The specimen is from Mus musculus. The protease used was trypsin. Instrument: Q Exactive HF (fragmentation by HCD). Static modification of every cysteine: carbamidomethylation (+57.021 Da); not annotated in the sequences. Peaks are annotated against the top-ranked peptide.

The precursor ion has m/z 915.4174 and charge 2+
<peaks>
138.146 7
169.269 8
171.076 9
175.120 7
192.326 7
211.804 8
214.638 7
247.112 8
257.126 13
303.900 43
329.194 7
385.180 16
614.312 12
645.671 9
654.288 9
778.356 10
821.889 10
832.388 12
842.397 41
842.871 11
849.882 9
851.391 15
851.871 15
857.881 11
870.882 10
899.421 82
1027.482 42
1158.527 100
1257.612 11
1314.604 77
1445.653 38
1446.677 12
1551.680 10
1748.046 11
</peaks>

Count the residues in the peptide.
Its length is 19 residues.

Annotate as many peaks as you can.
y1 +R	175.120
y3 +GP	329.194
y6 +GPM	614.312
y8 +PM	842.397
y9 +G	899.421
y10 +Q	1027.482
y11 +M	1158.527
y12 +V	1257.612
y13 +G	1314.604
y14 +M	1445.653
y17^2 +GAQ	851.391
b4	257.126
b5 +Q	385.180
y17-NH3^2	842.871

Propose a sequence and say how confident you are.
AGGAQMGVMQGPMGPMGPR
Confidence: 99%

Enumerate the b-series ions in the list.
b4 and b5.

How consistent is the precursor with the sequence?
The error is -0.1 ppm, given a calculated m/z of 915.4175.

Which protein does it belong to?
Collagen alpha-1(II) chain (Col2a1, P28481), residues 191 to 209.